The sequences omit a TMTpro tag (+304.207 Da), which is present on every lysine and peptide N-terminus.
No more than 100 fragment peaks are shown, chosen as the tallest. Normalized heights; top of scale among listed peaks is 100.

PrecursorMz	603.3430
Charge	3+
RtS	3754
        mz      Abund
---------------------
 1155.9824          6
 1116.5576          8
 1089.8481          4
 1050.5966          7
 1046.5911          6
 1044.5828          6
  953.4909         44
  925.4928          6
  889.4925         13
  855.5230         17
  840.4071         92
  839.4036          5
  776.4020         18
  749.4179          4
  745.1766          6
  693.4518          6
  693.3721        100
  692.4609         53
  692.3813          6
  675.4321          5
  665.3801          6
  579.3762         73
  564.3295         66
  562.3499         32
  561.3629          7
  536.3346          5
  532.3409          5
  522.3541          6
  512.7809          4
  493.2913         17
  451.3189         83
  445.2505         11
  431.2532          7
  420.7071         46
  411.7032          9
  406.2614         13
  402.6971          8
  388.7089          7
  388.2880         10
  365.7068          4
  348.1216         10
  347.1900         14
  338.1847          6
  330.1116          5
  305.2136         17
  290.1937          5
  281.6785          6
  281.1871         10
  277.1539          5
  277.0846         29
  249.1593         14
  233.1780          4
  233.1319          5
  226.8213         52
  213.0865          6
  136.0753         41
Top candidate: TSAEM[+15.9949]LYLQK
Match confidence: secure
Could also be: n/a
PTMs: oxidation on M5 | Formula: C68[13C]14H136N14[15N]4O24S | Mass error: +1.4 ppm | Matched intensity: 73% | Bonds covered: 9 of 9 | Measured neutral mass: 1807.007 Da | Order not fixed by the main ion series: none
Peak labels:
Imm-Y	136.08
int. LY-CO	249.16
int. EM[+15.9949]	277.08
int. LY	277.15
y2-NH3(2+)	281.68
y2(2+)	290.19
whole tag	305.21
int. AEM[+15.9949]-H2O	330.11
int. AEM[+15.9949]	348.12
b1	406.26
y1	451.32
b2	493.29
a3	536.33
y2-H2O	561.36
y2-NH3	562.35
b3	564.33
y2	579.38
a4	665.38
y3-NH3	675.43
y3	692.46
b4	693.37
b5	840.41
y4	855.52
b6-CH4SO	889.49
a6	925.49
b6	953.49
b7	1116.56

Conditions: Proteins were proteolysed with trypsin. Spectra from Orbitrap Fusion Lumos.